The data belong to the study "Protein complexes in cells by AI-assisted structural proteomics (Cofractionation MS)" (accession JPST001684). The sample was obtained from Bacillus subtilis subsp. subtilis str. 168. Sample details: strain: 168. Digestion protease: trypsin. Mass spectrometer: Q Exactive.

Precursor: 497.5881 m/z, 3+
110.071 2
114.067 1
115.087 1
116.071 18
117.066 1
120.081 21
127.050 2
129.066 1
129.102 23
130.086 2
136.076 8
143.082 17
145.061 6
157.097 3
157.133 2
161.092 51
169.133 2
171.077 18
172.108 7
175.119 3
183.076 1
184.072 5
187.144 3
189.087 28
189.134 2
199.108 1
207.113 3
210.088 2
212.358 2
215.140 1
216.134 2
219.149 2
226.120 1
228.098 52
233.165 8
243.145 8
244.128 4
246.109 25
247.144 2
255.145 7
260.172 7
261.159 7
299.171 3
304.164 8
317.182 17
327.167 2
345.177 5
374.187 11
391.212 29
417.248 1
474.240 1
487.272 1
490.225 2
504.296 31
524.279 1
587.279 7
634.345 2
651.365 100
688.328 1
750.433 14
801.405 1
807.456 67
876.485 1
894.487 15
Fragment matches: 175.119 y1 | 304.164 y2 | 490.225 y4 | 587.279 y5 | 688.328 y6 | 801.405 y7 | 207.113 a2 | 136.076 imm Y
Leading candidate: AYGAEVVLTPGEER - good
Modifications: none | Chemical formula: C65H103N17O23 | Share of listed intensity explained: 5% | Backbone bonds with an ion: 6 of 13 | Taxon: Bacillus subtilis | Stretches of unproven order: A1-V7, G11-E12